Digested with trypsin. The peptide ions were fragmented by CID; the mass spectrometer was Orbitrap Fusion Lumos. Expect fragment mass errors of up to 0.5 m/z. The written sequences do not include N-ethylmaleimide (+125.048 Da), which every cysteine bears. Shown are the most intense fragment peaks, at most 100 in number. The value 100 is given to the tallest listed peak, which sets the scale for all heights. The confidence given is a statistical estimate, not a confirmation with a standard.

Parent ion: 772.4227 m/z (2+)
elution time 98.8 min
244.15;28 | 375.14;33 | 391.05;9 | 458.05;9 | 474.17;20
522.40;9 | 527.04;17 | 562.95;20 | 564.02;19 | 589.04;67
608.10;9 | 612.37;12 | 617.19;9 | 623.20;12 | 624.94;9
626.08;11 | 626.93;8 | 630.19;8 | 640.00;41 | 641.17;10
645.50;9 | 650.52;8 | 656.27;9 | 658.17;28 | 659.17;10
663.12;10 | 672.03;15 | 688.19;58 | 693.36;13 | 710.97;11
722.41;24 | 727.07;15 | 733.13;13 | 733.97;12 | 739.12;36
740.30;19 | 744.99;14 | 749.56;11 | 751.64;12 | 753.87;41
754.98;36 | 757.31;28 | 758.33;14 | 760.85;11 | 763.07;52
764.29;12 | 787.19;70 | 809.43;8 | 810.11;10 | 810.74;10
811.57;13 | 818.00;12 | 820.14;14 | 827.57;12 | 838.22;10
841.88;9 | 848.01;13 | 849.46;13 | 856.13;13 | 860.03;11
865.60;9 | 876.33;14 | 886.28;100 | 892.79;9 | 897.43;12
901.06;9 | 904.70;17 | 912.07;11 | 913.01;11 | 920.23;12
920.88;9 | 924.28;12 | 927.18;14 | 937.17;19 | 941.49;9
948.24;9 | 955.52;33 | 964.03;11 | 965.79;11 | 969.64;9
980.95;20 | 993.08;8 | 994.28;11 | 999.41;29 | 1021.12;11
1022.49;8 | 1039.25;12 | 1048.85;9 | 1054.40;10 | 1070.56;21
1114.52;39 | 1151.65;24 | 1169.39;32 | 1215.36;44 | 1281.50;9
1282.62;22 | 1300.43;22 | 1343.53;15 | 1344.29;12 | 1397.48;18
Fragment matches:
244.15	y2
375.14	y3
474.17	y4
589.04	y5
688.19	y6
787.19	y7
886.28	y8
999.41	y9
1114.52	y10
1215.36	y11
1343.53	y13
658.17	b7
757.31	b8
955.52	b10
1070.56	b11
1169.39	b12
1300.43	b13
1397.48	b14
527.04	b6-H2O
838.22	b9-H2O
763.07	parent-H2O^2+
659.17	b7 13C
758.33	b8 13C
Peptide call: SLGATDIVVVDVMPK (99%)
Formula: C68H118N16O22S
Calculated monoisotopic mass: 1542.8327 Da
Mass error: -1.2 ppm